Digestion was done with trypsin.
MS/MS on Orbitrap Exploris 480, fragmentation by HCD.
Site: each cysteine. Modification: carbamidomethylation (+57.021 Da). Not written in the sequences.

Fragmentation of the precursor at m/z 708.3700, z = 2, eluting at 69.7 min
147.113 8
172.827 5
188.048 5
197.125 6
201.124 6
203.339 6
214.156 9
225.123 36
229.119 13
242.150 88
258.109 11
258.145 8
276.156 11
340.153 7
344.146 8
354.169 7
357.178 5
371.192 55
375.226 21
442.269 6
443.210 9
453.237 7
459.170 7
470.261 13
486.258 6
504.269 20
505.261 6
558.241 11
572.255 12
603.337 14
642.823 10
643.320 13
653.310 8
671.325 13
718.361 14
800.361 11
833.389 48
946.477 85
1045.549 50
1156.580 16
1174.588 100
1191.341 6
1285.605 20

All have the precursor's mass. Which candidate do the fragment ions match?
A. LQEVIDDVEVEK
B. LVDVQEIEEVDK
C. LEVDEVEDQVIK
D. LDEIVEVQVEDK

Choice A, LQEVIDDVEVEK. Matched ions (b and y): 13 for A, 1 for B, 1 for C and 2 for D.

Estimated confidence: 0.99
Fragment annotation:
y1	147.113
y2	276.156
y3	375.226
y4	504.269
y5	603.337
y6	718.361
y7	833.389
y8	946.477
y9	1045.549
y10	1174.588
b2	242.150
b3	371.192
b4	470.261
y2-H2O	258.145
y4-H2O	486.258
y10-H2O	1156.580
y11-NH3	1285.605
y11-H2O^2+	642.823
y11-NH3^2+	643.320
b2-NH3	225.123
b3-NH3	354.169
b4-NH3	453.237
a2	214.156
a4	442.269
internal EV-CO	201.124
internal EV	229.119
internal QE	258.109
internal IDD	344.146
internal QEV	357.178